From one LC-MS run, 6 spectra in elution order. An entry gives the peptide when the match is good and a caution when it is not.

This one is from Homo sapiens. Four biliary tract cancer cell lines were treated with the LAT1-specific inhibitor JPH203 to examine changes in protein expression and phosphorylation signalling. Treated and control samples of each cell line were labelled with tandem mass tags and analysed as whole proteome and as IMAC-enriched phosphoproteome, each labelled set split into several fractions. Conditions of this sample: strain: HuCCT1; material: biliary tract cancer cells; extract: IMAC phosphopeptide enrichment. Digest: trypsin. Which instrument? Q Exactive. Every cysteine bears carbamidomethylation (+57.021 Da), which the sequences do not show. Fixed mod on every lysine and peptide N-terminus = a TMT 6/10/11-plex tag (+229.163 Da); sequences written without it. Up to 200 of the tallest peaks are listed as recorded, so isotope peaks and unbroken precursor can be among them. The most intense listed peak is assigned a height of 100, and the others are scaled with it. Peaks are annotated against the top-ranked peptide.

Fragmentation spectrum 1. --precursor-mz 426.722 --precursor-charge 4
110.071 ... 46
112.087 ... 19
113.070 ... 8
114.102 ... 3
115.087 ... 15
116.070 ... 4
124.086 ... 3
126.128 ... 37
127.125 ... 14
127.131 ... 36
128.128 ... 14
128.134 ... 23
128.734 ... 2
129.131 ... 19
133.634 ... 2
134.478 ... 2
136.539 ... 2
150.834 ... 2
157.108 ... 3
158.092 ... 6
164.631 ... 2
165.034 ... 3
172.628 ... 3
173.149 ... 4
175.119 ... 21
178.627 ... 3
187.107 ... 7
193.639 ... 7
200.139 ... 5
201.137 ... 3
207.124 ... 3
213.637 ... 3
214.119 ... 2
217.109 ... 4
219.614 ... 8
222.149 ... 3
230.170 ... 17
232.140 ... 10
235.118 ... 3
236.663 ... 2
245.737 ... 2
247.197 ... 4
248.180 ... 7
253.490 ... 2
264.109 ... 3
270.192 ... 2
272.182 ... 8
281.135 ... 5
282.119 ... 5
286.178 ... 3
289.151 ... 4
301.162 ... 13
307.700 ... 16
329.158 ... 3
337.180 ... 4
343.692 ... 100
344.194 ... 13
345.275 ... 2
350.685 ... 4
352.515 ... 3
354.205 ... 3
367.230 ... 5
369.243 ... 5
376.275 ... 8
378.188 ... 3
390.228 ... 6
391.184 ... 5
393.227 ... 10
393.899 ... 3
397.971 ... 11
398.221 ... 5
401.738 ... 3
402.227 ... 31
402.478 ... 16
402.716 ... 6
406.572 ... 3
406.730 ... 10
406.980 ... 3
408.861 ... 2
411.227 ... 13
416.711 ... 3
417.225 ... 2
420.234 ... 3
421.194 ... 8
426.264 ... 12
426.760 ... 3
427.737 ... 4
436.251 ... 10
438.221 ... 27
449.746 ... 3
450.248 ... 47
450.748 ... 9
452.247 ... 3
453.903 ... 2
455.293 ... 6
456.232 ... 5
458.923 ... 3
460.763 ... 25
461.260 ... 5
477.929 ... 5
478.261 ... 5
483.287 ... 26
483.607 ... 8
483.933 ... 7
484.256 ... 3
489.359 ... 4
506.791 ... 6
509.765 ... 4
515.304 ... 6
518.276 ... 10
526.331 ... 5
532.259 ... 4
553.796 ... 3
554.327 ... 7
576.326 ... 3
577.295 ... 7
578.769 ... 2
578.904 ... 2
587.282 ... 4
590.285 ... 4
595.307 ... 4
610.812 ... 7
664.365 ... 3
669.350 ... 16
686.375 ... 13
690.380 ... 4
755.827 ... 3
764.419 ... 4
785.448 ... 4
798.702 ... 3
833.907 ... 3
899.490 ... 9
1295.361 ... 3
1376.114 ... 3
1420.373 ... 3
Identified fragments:
m/z 175.12: y1 +R
m/z 232.14: y2 +G
m/z 421.19: y11^3+
m/z 193.64: b1^2+ +R
m/z 222.15: b2^2+ +G
m/z 286.18: b4^2+ +GA
m/z 686.38: b5 +D
m/z 343.69: b5^2+
m/z 785.45: b6 +V
m/z 393.23: b6^2+
m/z 899.49: b7 +N
m/z 450.25: b7^2+
m/z 506.79: b8^2+ +I
m/z 390.23: b9^3+ +R
m/z 157.11: y1-H2O
m/z 158.09: y1-NH3
m/z 301.16: y3-H3PO4
m/z 438.22: y4-H3PO4
m/z 219.61: y4-H3PO4^2+
m/z 354.21: y6-H3PO4^2+
m/z 411.23: y7-H3PO4^2+
m/z 460.76: y8-H3PO4^2+
m/z 518.28: y9-H3PO4^2+
m/z 553.80: y10-H3PO4^2+
m/z 610.81: y12-H3PO4^2+
m/z 213.64: b2-NH3^2+
m/z 483.29: b3-NH3
m/z 554.33: b4-NH3
m/z 669.35: b5-NH3
m/z 576.33: b9-NH3^2+
m/z 402.23: precursor-H3PO4^4+
m/z 214.12: int. VN
m/z 270.19: int. IR
m/z 110.07: imm. H
m/z 112.09: imm. R-NH3
m/z 230.17: cleaved tag
m/z 126.13: reporter
m/z 127.13: reporter
m/z 127.13: reporter
m/z 128.13: reporter
m/z 128.13: reporter
m/z 129.13: reporter
m/z 344.19: b5^2+ iso1
m/z 402.48: precursor-H3PO4^4+ iso1
m/z 450.75: b7^2+ iso1
m/z 461.26: y8-H3PO4^2+ iso1
Hits:
- RGGADVNIRHS[Phospho]GR: 0.99
Matched intensity: 65%
Cleavages seen: 10 of 12
Protein match: U1 small nuclear ribonucleoprotein 70 kDa (SNRNP70, P08621)
Position in protein: 201-213

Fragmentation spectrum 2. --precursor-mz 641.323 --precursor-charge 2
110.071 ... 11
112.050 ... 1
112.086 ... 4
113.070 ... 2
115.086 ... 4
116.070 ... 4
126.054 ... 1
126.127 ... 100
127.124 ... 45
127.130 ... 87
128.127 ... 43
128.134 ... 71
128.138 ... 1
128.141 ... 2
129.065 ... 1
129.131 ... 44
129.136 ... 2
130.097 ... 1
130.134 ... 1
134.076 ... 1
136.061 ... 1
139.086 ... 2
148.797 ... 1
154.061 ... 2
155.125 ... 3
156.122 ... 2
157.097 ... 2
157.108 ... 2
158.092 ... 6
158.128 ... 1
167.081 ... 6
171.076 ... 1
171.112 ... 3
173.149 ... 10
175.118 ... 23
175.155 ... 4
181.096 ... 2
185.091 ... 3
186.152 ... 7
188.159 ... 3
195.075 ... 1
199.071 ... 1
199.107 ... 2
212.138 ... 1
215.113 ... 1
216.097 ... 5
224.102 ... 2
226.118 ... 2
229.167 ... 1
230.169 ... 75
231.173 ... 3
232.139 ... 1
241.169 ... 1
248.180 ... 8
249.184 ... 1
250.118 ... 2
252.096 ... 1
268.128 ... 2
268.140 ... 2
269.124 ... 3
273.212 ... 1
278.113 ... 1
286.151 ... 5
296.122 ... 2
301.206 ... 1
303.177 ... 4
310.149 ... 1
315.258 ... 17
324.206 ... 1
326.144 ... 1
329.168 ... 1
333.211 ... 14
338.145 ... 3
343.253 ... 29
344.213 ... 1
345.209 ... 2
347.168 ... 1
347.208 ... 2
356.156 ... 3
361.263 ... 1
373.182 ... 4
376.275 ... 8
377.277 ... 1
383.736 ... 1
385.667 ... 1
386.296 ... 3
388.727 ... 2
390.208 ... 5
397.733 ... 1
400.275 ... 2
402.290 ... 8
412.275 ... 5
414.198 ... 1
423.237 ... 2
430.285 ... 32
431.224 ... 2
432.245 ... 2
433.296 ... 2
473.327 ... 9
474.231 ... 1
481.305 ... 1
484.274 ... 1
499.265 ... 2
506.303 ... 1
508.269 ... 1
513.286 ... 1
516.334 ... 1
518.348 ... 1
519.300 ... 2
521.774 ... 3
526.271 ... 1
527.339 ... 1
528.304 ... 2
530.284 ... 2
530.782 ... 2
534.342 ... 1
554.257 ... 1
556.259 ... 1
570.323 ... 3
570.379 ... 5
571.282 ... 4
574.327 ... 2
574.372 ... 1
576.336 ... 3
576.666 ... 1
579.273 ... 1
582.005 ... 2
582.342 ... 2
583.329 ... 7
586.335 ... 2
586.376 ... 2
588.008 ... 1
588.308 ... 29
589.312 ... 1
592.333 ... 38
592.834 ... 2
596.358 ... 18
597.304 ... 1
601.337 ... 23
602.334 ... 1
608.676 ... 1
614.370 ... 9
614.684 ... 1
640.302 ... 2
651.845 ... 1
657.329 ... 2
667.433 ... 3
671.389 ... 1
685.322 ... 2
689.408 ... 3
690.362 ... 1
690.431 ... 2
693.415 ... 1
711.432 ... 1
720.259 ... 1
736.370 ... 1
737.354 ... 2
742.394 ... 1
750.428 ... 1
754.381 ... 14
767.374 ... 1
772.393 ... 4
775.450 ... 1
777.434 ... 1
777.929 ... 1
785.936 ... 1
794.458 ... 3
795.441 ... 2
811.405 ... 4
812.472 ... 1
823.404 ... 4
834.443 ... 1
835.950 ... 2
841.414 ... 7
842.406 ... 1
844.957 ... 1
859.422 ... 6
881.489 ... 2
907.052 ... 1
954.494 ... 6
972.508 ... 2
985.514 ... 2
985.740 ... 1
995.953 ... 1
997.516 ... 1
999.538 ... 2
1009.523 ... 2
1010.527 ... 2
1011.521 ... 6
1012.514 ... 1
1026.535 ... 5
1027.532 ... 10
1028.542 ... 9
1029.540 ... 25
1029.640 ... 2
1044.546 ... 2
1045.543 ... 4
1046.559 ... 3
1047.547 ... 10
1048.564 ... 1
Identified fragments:
m/z 175.12: y1 +R
m/z 303.18: y2 +Q
m/z 390.21: y3 +S
m/z 588.31: y5 +PT
m/z 343.25: b1 +L
m/z 430.29: b2 +S
m/z 527.34: b3 +P
m/z 157.11: y1-H2O
m/z 158.09: y1-NH3
m/z 286.15: y2-NH3
m/z 373.18: y3-NH3
m/z 474.23: y4-NH3
m/z 571.28: y5-NH3
m/z 657.33: y6-H3PO4
m/z 329.17: y6-H3PO4^2+
m/z 754.38: y7-H3PO4
m/z 841.41: y8-H3PO4
m/z 412.28: b2-H2O
m/z 596.36: b4-H3PO4
m/z 693.42: b5-H3PO4
m/z 794.46: b6-H3PO4
m/z 881.49: b7-H3PO4
m/z 315.26: a1
m/z 402.29: a2
m/z 592.33: precursor-H3PO4^2+
m/z 414.20: int. PTSQ
m/z 112.09: imm. R-NH3
m/z 230.17: cleaved tag
m/z 126.13: reporter
m/z 127.12: reporter
m/z 127.13: reporter
m/z 128.13: reporter
m/z 128.13: reporter
m/z 128.14: reporter
m/z 128.14: reporter
m/z 129.13: reporter
m/z 129.14: reporter
m/z 130.13: reporter
m/z 231.17: cleaved tag iso1
m/z 589.31: y5 iso1
m/z 592.83: precursor-H3PO4^2+ iso1
Hits:
- LSPS[Phospho]PTSQR: 0.98
Matched intensity: 63%
Cleavages seen: 7 of 8
Protein match: Prelamin-A/C (LMNA, P02545)
Position in protein: 389-397

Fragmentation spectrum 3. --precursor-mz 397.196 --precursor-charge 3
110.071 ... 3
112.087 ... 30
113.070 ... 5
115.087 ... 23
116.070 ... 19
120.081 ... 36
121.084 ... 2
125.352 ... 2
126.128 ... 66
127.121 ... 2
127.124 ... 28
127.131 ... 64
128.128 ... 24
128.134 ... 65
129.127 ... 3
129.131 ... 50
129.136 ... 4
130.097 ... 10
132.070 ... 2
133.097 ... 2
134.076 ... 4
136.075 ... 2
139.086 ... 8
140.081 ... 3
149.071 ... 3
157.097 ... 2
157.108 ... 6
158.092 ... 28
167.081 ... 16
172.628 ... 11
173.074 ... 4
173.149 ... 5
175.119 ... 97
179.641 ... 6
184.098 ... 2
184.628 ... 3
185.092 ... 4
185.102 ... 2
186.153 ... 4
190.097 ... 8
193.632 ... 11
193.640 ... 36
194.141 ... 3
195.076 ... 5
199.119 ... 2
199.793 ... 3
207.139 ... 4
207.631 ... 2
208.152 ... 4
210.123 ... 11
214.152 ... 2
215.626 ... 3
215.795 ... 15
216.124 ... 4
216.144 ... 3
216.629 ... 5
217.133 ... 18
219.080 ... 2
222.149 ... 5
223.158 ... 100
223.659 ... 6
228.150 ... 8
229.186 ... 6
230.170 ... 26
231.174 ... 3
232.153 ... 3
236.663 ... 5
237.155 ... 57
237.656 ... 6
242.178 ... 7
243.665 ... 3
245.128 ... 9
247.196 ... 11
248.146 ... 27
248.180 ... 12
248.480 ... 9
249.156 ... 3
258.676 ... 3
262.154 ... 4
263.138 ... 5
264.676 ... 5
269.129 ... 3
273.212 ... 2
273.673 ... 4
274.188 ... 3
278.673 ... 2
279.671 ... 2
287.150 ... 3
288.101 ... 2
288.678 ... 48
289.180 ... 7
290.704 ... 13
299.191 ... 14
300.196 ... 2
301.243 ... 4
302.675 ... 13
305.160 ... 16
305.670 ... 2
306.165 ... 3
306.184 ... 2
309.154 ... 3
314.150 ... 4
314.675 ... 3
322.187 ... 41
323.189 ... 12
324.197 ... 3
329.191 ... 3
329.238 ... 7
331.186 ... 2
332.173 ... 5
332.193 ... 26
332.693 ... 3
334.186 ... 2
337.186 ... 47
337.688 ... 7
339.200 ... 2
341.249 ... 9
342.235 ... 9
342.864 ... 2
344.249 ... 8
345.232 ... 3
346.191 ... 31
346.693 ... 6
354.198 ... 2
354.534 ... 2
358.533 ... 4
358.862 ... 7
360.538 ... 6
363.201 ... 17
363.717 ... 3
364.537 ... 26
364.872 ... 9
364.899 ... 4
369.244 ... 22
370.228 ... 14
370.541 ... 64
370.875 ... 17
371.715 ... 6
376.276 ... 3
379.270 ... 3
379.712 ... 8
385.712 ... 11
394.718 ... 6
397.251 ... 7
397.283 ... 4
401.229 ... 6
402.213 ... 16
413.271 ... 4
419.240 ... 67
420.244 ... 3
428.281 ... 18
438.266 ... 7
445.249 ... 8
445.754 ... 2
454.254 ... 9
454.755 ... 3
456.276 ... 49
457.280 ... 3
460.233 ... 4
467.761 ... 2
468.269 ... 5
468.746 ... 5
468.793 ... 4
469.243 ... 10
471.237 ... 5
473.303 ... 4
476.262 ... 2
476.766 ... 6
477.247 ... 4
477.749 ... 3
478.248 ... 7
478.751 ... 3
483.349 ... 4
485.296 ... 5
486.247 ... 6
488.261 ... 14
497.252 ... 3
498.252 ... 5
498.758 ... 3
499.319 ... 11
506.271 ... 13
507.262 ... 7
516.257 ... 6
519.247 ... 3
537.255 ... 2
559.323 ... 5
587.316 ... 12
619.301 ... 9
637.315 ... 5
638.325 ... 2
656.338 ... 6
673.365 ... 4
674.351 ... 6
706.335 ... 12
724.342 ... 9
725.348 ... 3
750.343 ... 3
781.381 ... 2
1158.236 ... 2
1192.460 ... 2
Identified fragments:
m/z 175.12: y1 +R
m/z 322.19: y2 +F
m/z 419.24: y3 +P
m/z 210.12: y3^2+
m/z 193.64: b1^2+ +R
m/z 473.30: b2 +S
m/z 237.16: b2^2+
m/z 302.68: b3^2+ +M
m/z 157.11: y1-H2O
m/z 158.09: y1-NH3
m/z 305.16: y2-NH3
m/z 401.23: y3-H2O
m/z 402.21: y3-NH3
m/z 488.26: y4-H3PO4
m/z 619.30: y5-H3PO4
m/z 706.34: y6-H3PO4
m/z 456.28: b2-NH3
m/z 228.15: b2-H2O^2+
m/z 587.32: b3-NH3
m/z 673.37: b4-H3PO4
m/z 337.19: b4-H3PO4^2+
m/z 385.71: b5-H3PO4^2+
m/z 364.54: precursor-H3PO4^3+
m/z 112.09: imm. R-NH3
m/z 120.08: imm. F
m/z 230.17: cleaved tag
m/z 126.13: reporter
m/z 127.12: reporter
m/z 127.12: reporter
m/z 127.13: reporter
m/z 128.13: reporter
m/z 128.13: reporter
m/z 129.13: reporter
m/z 129.13: reporter
m/z 129.14: reporter
m/z 121.08: imm. F iso1
m/z 194.14: b1^2+ iso1
m/z 231.17: cleaved tag iso1
m/z 237.66: b2^2+ iso1
m/z 306.17: y2-NH3 iso1
m/z 323.19: y2 iso1
m/z 337.69: b4-H3PO4^2+ iso1
m/z 364.87: precursor-H3PO4^3+ iso1
m/z 420.24: y3 iso1
m/z 457.28: b2-NH3 iso1
Hits:
- RSMS[Phospho]PFR: 0.99
Matched intensity: 48%
Cleavages seen: 6 of 6
Protein match: Membrane-associated tyrosine- and threonine-specific cdc2-inhibitory kinase (PKMYT1, Q99640)
Position in protein: 140-146

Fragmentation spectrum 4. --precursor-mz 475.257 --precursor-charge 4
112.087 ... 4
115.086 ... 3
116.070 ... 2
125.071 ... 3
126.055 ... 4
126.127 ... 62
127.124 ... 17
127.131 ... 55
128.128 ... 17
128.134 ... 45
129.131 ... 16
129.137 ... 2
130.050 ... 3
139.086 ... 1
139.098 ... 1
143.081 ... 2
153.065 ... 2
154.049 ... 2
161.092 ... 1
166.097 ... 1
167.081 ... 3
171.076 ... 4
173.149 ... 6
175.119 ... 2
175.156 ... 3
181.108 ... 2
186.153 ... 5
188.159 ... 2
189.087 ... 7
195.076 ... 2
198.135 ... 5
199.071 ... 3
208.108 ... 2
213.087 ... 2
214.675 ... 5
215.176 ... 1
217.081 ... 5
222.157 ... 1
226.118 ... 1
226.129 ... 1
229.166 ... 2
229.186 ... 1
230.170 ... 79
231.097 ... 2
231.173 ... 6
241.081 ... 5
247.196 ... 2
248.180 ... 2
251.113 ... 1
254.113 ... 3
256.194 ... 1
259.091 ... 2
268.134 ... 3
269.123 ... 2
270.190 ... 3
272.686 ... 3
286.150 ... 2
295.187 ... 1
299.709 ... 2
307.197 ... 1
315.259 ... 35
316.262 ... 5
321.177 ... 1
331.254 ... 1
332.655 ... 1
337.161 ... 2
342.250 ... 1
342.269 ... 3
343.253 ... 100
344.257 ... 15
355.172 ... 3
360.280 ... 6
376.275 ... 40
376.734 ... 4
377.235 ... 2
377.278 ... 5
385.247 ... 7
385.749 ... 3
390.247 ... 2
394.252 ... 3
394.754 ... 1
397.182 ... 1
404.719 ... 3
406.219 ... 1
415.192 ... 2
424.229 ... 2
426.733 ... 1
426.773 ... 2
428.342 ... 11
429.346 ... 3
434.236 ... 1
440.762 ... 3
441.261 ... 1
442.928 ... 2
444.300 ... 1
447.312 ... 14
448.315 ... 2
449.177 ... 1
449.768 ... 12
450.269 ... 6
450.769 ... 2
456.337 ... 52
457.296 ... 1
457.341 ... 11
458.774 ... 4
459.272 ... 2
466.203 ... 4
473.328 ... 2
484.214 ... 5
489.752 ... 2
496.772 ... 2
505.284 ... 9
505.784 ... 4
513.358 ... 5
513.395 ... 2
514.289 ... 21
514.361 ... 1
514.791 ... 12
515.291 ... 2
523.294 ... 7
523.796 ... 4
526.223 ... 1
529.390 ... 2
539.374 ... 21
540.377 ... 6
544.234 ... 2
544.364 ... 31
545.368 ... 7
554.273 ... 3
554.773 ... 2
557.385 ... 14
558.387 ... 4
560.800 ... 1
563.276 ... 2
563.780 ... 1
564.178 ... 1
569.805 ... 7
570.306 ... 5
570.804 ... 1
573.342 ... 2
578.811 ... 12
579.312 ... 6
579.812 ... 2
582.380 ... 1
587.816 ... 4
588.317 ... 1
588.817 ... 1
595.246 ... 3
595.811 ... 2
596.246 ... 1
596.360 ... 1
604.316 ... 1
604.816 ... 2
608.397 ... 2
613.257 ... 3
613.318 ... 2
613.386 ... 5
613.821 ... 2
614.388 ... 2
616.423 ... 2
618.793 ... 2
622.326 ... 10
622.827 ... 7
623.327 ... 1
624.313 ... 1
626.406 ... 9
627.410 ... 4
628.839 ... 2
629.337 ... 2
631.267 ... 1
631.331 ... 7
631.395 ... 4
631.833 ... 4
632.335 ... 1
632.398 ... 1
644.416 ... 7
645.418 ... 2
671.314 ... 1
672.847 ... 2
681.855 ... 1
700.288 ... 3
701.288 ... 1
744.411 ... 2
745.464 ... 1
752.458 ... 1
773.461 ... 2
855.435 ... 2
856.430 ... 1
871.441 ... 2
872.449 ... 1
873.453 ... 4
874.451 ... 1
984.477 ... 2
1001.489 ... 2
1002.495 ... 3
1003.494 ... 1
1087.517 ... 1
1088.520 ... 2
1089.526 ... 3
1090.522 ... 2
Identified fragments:
m/z 376.28: y1 +K
m/z 447.31: y2 +A
m/z 544.36: y3 +P
m/z 272.69: y3^2+
m/z 434.24: y5^2+ +RS[Phospho]
m/z 563.28: y7^2+ +EE
m/z 671.31: y9^2+ +SE
m/z 343.25: b1 +L
m/z 456.34: b2 +I
m/z 557.39: b3 +T
m/z 644.42: b4 +S
m/z 773.46: b5 +E
m/z 613.39: y4-H3PO4
m/z 307.20: y4-H3PO4^2+
m/z 385.25: y5-H3PO4^2+
m/z 449.77: y6-H3PO4^2+
m/z 489.75: y6-H2O^2+
m/z 514.29: y7-H3PO4^2+
m/z 554.27: y7-H2O^2+
m/z 578.81: y8-H3PO4^2+
m/z 618.79: y8-H2O^2+
m/z 622.33: y9-H3PO4^2+
m/z 672.85: y10-H3PO4^2+
m/z 539.37: b3-H2O
m/z 626.41: b4-H2O
m/z 628.84: b9-H3PO4^2+
m/z 315.26: a1
m/z 428.34: a2
m/z 529.39: a3
m/z 616.42: a4
m/z 745.46: a5
m/z 161.09: int. TS-CO
m/z 171.08: int. TS-H2O
m/z 189.09: int. TS
m/z 199.07: int. SE-H2O
m/z 217.08: int. SE
m/z 231.10: int. EE-CO
m/z 241.08: int. EE-H2O
m/z 259.09: int. EE
m/z 286.15: int. ER
m/z 397.18: int. EER-H2O
m/z 415.19: int. EER
m/z 544.23: int. EEER
m/z 112.09: imm. R-NH3
m/z 230.17: cleaved tag
m/z 126.13: reporter
m/z 127.12: reporter
m/z 127.13: reporter
m/z 128.13: reporter
m/z 128.13: reporter
m/z 129.13: reporter
m/z 129.14: reporter
m/z 231.17: cleaved tag iso1
m/z 316.26: a1 iso1
m/z 344.26: b1 iso1
m/z 377.28: y1 iso1
m/z 385.75: y5-H3PO4^2+ iso1
m/z 429.35: a2 iso1
m/z 448.32: y2 iso1
m/z 450.27: y6-H3PO4^2+ iso1
m/z 450.77: y6-H3PO4^2+ iso2
m/z 457.34: b2 iso1
m/z 514.79: y7-H3PO4^2+ iso1
m/z 515.29: y7-H3PO4^2+ iso2
m/z 540.38: b3-H2O iso1
m/z 545.37: y3 iso1
m/z 554.77: y7-H2O^2+ iso1
m/z 558.39: b3 iso1
m/z 563.78: y7^2+ iso1
m/z 579.31: y8-H3PO4^2+ iso1
m/z 579.81: y8-H3PO4^2+ iso2
m/z 614.39: y4-H3PO4 iso1
m/z 622.83: y9-H3PO4^2+ iso1
m/z 623.33: y9-H3PO4^2+ iso2
m/z 627.41: b4-H2O iso1
m/z 629.34: b9-H3PO4^2+ iso1
m/z 645.42: b4 iso1
Hits:
- LITSEEERS[Phospho]PAK: 0.99
Matched intensity: 75%
Cleavages seen: 9 of 11
Protein match: TP53-binding protein 1 (TP53BP1, Q12888)
Position in protein: 1670-1681

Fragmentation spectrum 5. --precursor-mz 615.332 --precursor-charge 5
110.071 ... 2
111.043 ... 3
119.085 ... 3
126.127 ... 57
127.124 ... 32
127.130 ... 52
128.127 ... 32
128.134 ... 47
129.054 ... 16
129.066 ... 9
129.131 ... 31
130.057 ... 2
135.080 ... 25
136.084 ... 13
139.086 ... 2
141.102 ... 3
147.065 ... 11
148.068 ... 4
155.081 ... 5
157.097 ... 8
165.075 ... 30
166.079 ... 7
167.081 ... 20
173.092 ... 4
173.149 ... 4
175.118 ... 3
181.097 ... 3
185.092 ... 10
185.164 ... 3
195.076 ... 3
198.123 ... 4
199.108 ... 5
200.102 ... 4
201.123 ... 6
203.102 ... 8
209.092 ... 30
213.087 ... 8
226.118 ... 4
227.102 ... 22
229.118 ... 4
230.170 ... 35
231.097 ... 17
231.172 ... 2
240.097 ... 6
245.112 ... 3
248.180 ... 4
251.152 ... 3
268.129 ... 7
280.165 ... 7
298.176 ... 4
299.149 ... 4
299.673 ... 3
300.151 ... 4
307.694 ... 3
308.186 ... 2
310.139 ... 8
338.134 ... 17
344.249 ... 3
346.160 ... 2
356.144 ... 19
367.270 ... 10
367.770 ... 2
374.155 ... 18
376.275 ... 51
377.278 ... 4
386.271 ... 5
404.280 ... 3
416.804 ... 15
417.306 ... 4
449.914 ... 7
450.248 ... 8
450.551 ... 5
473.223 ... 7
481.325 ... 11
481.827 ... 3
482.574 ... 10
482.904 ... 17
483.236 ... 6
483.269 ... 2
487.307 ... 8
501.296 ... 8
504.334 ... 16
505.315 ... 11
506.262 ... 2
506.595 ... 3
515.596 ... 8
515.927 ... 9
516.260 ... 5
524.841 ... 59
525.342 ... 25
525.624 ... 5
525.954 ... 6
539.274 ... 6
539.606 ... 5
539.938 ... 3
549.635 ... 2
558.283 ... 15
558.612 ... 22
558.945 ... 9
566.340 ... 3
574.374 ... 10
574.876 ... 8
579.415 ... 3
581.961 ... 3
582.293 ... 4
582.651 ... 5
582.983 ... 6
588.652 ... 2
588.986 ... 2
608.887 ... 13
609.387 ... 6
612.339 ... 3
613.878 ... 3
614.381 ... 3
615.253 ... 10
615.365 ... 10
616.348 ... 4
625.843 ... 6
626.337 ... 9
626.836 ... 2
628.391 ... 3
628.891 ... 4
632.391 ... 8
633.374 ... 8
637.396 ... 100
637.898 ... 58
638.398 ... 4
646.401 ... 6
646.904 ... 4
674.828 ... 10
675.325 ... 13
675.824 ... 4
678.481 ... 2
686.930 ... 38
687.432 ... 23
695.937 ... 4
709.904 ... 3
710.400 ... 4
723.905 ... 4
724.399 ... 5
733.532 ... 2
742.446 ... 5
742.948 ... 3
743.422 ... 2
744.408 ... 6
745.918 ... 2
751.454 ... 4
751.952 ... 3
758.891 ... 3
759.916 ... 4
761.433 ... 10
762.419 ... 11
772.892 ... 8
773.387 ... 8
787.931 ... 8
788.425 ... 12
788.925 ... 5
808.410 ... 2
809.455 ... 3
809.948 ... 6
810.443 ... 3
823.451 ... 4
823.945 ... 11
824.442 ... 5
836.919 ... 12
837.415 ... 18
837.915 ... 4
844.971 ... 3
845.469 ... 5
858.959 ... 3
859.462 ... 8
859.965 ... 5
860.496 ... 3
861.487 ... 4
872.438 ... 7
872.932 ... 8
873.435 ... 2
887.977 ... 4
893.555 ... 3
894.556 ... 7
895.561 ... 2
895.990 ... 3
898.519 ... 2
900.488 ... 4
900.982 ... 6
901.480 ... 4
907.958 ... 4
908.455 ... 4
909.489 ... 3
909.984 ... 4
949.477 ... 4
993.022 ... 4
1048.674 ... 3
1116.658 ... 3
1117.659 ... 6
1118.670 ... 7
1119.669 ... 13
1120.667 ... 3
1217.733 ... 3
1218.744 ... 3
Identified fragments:
m/z 376.28: y1 +K
m/z 504.33: y2 +Q
m/z 632.39: y3 +Q
m/z 761.43: y4 +E
m/z 860.50: y5 +V
m/z 386.27: b1 +R
m/z 674.83: b9^2+
m/z 482.57: b10^3+ +P
m/z 772.89: b11^2+ +V
m/z 515.60: b11^3+
m/z 808.41: b12^2+ +A
m/z 539.27: b12^3+
m/z 836.92: b13^2+ +G
m/z 558.28: b13^3+
m/z 872.44: b14^2+ +A
m/z 581.96: b14^3+
m/z 907.96: b15^2+ +A
m/z 487.31: y2-NH3
m/z 614.38: y3-H2O
m/z 308.19: y3-NH3^2+
m/z 743.42: y4-H2O
m/z 744.41: y4-NH3
m/z 625.84: b9-H3PO4^2+
m/z 723.91: b11-H3PO4^2+
m/z 787.93: b13-H3PO4^2+
m/z 823.45: b14-H3PO4^2+
m/z 909.49: b16-H3PO4^2+
m/z 949.48: b16-H2O^2+
m/z 230.17: cleaved tag
m/z 126.13: reporter
m/z 127.12: reporter
m/z 127.13: reporter
m/z 128.13: reporter
m/z 128.13: reporter
m/z 129.13: reporter
m/z 231.17: cleaved tag iso1
m/z 377.28: y1 iso1
m/z 482.90: b10^3+ iso1
m/z 483.24: b10^3+ iso2
m/z 515.93: b11^3+ iso1
m/z 516.26: b11^3+ iso2
m/z 539.61: b12^3+ iso1
m/z 539.94: b12^3+ iso2
m/z 558.61: b13^3+ iso1
m/z 558.95: b13^3+ iso2
m/z 582.29: b14^3+ iso1
m/z 675.33: b9^2+ iso1
m/z 675.82: b9^2+ iso2
m/z 773.39: b11^2+ iso1
m/z 837.42: b13^2+ iso1
m/z 837.92: b13^2+ iso2
m/z 872.93: b14^2+ iso1
m/z 873.44: b14^2+ iso2
m/z 908.46: b15^2+ iso1
m/z 909.98: b16-H3PO4^2+ iso1
Hits:
- RNS[Phospho]VERPAEPVAGAATPSLVEQQK: 0.99
Matched intensity: 36%
Cleavages seen: 13 of 23
Protein match: Death-inducer obliterator 1 (DIDO1, Q9BTC0)
Position in protein: 1454-1477

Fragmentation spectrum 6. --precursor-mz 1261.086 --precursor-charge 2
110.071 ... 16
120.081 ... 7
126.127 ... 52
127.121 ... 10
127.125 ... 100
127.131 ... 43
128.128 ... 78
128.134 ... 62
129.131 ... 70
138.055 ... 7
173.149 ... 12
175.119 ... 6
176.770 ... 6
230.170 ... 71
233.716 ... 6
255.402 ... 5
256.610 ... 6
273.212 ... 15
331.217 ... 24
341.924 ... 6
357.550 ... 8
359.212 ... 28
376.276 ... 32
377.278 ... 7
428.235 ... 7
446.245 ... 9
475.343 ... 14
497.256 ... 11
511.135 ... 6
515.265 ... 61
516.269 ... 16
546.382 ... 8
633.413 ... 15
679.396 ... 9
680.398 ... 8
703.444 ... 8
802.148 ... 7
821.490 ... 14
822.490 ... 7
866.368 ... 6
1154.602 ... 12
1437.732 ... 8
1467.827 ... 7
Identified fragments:
m/z 376.28: y1 +K
m/z 475.34: y2 +V
m/z 546.38: y3 +A
m/z 633.41: y4 +S
m/z 821.49: y6 +ST
m/z 359.21: b1 +E
m/z 446.25: b2 +S
m/z 1437.73: y12-H3PO4
m/z 428.24: b2-H2O
m/z 515.27: b3-H3PO4
m/z 331.22: a1
m/z 120.08: imm. F
m/z 230.17: cleaved tag
m/z 126.13: reporter
m/z 127.12: reporter
m/z 127.13: reporter
m/z 127.13: reporter
m/z 128.13: reporter
m/z 128.13: reporter
m/z 129.13: reporter
m/z 377.28: y1 iso1
m/z 516.27: b3-H3PO4 iso1
m/z 822.49: y6 iso1
Hits:
- ESS[Phospho]PLYS[Phospho]PTFSDSTSAVK: 0.45
- ESS[Phospho]PLYSPTFS[Phospho]DSTSAVK: 0.25
- ESS[Phospho]PLYSPT[Phospho]FSDSTSAVK: 0.15
- something else: 0.15
These differ only in where the modification sits.
Protein match: Microtubule-associated protein 1B (MAP1B, P46821)
Position in protein: 1791-1808